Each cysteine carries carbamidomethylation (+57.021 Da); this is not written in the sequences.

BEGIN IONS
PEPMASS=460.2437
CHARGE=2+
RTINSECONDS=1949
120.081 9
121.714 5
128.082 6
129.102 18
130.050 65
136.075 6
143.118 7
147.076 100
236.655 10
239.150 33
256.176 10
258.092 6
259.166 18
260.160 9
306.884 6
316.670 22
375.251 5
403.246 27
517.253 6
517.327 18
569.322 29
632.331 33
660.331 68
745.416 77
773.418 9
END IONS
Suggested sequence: VRFPCIQ
Conf.: very likely, 95%
Modified residues: only the fixed ones
Monoisotopic mass: 918.4746 Da
Explained intensity: 76%
Bond coverage: 4 of 6
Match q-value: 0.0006
Cleavage: one end was not made by the enzyme
Fragment annotation:
ion	m/z
y1+	147.076
a6+	745.416
b5+	660.331
y1-NH3+	130.050
b2-NH3+	239.150
a5+	632.331
b3+	403.246
b2+	256.176
b6+	773.418
imm(F)	120.081
y2+	260.160
int(PC)	258.092
y4+	517.253
a3+	375.251

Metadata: The sample comes from Arabidopsis thaliana. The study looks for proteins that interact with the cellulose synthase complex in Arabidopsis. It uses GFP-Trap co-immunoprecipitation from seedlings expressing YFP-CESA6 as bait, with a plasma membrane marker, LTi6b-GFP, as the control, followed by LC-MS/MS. Sample conditions: material: seedlings; genotype: expressing LTi6b-GFP; treatment: control bait LTi6b-GFP; time: 10 days old; extract: GFP-Trap immunoprecipitation, on-bead trypsin digest. Digestion of the proteins employed trypsin. Instrument and fragmentation method: Q Exactive, HCD.